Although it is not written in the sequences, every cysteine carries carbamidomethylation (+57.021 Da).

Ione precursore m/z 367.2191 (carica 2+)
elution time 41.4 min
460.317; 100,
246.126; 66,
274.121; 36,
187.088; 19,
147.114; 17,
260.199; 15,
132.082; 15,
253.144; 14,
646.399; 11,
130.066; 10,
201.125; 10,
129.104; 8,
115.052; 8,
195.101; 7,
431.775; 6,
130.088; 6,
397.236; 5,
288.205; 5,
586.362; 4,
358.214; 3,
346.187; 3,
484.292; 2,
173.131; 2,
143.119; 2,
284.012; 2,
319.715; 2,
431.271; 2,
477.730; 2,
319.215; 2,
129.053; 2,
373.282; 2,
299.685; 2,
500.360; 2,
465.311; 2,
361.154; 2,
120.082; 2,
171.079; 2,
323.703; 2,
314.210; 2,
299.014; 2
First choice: SWSLLK
Reliability: 75%
Other contenders: SWSLIK, probability 20%
Observed mass: 732.424 Da
Annotation for the leading candidate: 147.114 is y1, 260.199 is y2, 373.282 is y3, 460.317 is y4, 646.399 is y5, 323.703 is y5(2+), 274.121 is b2, 361.154 is b3, 129.104 is y1-18, 130.088 is y1-17, 246.126 is a2, 358.214 is parent-18(2+), 173.131 is int(SL-28), 201.125 is int(SL), 314.210 is int(SLL)

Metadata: Organism(s): Homo sapiens. Enzyme used for proteolysis: trypsin. Peptide fragmentation: HCD.